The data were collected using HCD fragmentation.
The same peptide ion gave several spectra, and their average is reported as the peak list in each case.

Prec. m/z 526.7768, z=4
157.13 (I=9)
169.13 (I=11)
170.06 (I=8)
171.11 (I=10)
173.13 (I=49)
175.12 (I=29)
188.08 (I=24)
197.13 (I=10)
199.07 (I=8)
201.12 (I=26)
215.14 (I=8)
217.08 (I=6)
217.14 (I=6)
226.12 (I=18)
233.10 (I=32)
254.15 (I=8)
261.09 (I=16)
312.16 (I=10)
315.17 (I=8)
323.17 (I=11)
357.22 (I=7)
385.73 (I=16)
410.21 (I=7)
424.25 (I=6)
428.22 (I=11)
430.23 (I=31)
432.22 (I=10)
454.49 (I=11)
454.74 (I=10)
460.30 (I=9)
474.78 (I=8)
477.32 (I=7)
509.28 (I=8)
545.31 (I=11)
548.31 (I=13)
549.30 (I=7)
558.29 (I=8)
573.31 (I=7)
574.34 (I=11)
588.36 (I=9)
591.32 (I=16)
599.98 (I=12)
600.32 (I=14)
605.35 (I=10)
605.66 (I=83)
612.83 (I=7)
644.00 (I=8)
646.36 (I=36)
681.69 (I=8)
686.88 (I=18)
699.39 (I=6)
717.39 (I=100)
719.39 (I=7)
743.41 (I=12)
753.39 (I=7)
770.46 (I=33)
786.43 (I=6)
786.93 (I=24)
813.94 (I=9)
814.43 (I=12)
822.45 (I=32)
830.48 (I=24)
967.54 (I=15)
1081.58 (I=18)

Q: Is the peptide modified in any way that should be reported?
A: None to report.

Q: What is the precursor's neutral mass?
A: Mass (neutral) 2103.078 Da, computed as (m/z − 1.00728) × 4.

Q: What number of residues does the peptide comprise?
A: Residues: 18.

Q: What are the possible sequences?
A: MESLASLYKNHIATLQER (prob. 99%)

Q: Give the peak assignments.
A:
- 175.12: y_1
- 432.22: y_3
- 545.31: y_4
- 646.36: y_5
- 717.39: y_6
- 830.48: y_7
- 967.54: y_8
- 1081.58: y_9
- 605.35: y_10²⁺
- 686.88: y_11²⁺
- 786.93: y_13²⁺
- 822.45: y_14²⁺
- 261.09: b_2
- 558.29: b_15³⁺
- 644.00: b_17³⁺
- 315.17: y_5-NH3²⁺
- 699.39: y_6-H2O
- 813.94: y_14-NH3²⁺
- 233.10: a_2
- 173.13: internal SL-CO
- 197.13: internal TL-H2O
- 199.07: internal ES-H2O
- 201.12: internal SL
- 215.14: internal TL
- 217.08: internal ES
- 814.43: y_14-NH3²⁺ isotope

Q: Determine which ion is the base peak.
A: Peak m/z 717.39 -> y_6: the last 6 residues (ATLQER), charge 1+.

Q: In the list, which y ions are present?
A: y1, y3, y4, y5, y6, y7, y8, y9, y10, y11, y13 and y14.

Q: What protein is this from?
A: Xaa-Pro dipeptidase (pepQ, P21165), residues 1 to 18.